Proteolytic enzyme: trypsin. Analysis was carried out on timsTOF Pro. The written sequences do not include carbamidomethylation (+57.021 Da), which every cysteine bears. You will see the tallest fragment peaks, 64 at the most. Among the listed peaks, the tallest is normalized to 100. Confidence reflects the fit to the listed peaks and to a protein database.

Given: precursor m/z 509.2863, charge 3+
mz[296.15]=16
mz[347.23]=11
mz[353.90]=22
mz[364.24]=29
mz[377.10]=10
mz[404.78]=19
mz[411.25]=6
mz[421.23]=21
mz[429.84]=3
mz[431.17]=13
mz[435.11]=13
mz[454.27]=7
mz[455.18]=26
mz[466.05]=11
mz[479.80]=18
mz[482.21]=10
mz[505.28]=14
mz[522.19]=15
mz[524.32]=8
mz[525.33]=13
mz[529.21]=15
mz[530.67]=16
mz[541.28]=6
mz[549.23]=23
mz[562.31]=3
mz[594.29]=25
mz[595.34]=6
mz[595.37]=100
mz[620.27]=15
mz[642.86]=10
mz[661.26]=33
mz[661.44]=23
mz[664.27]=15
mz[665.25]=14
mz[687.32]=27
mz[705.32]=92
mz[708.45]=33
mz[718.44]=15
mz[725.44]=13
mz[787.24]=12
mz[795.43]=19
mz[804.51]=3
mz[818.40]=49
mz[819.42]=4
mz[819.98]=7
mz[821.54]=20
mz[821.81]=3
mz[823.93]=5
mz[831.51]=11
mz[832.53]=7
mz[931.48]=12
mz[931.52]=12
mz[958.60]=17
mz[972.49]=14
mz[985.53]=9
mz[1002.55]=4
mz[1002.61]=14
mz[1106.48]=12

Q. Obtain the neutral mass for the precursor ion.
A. By the relation M = (m/z − 1.00728) × 3, M is 1524.837 Da.

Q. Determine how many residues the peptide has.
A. Peptide length = 13 residues.

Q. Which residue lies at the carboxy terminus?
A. Arginine (R).

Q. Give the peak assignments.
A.
411.25: y(3) +VHR
524.32: y(4) +I
595.37: y(5) +A
708.45: y(6) +I
821.54: y(7) +L
958.60: y(8) +H
479.80: y(8)++
455.18: b(4)
705.32: b(6) +LH
818.40: b(7) +L
931.48: b(8) +I
804.51: y(7)-NH3
642.86: y(11)-NH3++
687.32: b(6)-H2O

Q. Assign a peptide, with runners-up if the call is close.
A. [-17.0265]-QLDDLHLIAIVHR, probability 99%

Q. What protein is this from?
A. m7GpppX diphosphatase (GSONMT00076321001, A0A060WHZ6, Oncorhynchus mykiss), residues 205 to 217 (other genes whose proteins hold it: 2).

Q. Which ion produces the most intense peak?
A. The signal at m/z 595.37 corresponds to y(5), namely the last 5 residues (AIVHR), charge 1+.

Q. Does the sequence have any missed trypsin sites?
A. No missed cleavages.

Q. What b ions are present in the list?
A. b4, b6, b7 and b8.